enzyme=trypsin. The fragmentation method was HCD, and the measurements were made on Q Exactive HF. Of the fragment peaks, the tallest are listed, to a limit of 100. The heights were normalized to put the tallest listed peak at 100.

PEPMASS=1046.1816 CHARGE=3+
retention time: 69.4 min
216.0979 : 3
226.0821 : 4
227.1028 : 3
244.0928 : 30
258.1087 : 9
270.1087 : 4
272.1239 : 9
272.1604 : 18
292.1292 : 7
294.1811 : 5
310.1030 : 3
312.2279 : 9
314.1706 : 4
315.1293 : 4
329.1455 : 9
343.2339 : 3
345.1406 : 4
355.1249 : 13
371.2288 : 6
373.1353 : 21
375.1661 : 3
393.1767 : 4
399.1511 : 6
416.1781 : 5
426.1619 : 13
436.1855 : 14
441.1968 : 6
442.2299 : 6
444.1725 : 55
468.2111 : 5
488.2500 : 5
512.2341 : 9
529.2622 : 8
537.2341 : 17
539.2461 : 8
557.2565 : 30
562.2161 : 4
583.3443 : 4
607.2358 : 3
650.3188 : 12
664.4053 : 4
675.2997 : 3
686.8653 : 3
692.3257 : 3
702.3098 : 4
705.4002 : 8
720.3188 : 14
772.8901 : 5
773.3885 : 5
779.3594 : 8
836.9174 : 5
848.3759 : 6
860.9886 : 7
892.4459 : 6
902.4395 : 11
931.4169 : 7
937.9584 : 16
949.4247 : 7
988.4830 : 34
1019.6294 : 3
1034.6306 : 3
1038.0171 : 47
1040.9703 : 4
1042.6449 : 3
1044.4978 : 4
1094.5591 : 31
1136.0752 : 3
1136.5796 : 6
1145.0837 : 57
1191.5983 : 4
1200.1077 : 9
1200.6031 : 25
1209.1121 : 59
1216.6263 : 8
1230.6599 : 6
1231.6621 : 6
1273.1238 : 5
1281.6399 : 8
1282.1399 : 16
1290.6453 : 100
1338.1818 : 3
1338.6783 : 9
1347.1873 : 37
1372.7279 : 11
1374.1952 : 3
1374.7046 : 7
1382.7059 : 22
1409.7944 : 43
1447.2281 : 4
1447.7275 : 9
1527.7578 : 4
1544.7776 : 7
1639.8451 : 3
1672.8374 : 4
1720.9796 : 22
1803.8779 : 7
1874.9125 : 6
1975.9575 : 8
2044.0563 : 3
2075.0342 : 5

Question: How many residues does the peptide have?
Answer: It contains 28 residues.

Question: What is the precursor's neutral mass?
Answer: Multiplying (m/z − 1.00728) by 3 gives a neutral mass of 3135.523 Da.

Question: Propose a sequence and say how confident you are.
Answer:
1. DGAEALYQTIVTAMQGDRPQVLELTC[Carbamidomethyl]EK: 99%

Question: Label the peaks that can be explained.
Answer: 216.10 = a3; 226.08 = b3-H2O; 244.09 = b3; 258.11 = int GAE; 272.12 = int AEA; 292.13 = int YQ; 314.17 = int EAL; 329.15 = int GAEA; 345.14 = a4; 355.12 = b4-H2O; 373.14 = b4; 375.17 = int YQT-H2O; 393.18 = int YQT; 416.18 = a5; 426.16 = b5-H2O; 436.19 = y3; 444.17 = b5; 529.26 = a6; 537.23 = y4; 539.25 = b6-H2O; 557.26 = b6; 650.32 = y5; 686.87 = y11++; 692.33 = a7; 702.31 = b7-H2O; 720.32 = b7; 772.89 = y13++; 773.39 = y13++ 13C; 779.36 = y6; 836.92 = y14++; 848.38 = b8; 892.45 = y7; 902.44 = y15++; 931.42 = b9-H2O; 937.96 = y16++; 949.42 = b9; 988.48 = y17++; 1038.02 = y18++; 1044.50 = b10-H2O; 1094.56 = y19++; 1136.08 = y20-H2O++; 1136.58 = y20-NH3++; 1145.08 = y20++; 1200.11 = y21-H2O++; 1200.60 = y21-NH3++; 1209.11 = y21++; 1216.63 = y10; 1281.64 = y22-H2O++; 1282.14 = y22-NH3++; 1290.65 = y22++; 1338.18 = y23-H2O++; 1338.68 = y23-NH3++; 1347.19 = y23++; 1372.73 = y11; 1374.20 = y24-NH3++; 1374.70 = y24-NH3++ 13C; 1382.71 = y24++; 1447.23 = y25++; 1447.73 = y25++ 13C; 1527.76 = y13-NH3; 1544.78 = y13; 1672.84 = y14; 1803.88 = y15; 1874.91 = y16; 1975.96 = y17; 2075.03 = y18
Probably mixed in: TVAVPTIPAGPLGMLGINITR, 2+, precursor 1046.10. Ions: 272.16 = b3; 371.23 = b4; 1409.79 = y14; 1720.98 = y17